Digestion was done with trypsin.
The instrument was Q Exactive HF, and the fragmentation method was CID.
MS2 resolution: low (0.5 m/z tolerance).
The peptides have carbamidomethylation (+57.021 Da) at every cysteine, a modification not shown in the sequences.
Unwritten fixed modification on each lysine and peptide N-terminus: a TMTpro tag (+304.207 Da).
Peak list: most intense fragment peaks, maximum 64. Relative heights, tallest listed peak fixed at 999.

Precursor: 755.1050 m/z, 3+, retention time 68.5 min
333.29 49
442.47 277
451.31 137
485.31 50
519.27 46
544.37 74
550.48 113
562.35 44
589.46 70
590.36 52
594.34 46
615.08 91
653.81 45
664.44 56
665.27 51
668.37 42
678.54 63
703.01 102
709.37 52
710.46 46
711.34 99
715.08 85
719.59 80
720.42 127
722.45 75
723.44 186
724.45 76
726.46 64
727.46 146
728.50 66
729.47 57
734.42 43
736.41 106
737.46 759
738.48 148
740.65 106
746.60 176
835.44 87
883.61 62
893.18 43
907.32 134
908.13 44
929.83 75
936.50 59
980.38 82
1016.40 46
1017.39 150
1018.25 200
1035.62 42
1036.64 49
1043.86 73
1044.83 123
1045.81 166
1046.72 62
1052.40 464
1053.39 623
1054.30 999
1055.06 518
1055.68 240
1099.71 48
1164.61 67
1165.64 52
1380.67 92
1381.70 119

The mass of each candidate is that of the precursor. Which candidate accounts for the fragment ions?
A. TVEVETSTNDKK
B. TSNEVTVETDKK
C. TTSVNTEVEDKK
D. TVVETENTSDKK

B fits best. Matched b and y ions: 6 for A, 16 for B, 11 for C and 8 for D.

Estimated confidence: 99%
Matched peaks:
- 451.31: y1
- 883.61: y2
- 442.47: y2++
- 1099.71: y4
- 550.48: y4++
- 615.08: y5++
- 664.44: y6++
- 715.08: y7++
- 929.83: y11++
- 736.41: b4
- 835.44: b5
- 936.50: b6
- 1035.62: b7
- 1164.61: b8
- 1380.67: b10
- 907.32: b11++
- 589.46: b3-H2O
- 1165.64: b8 isotope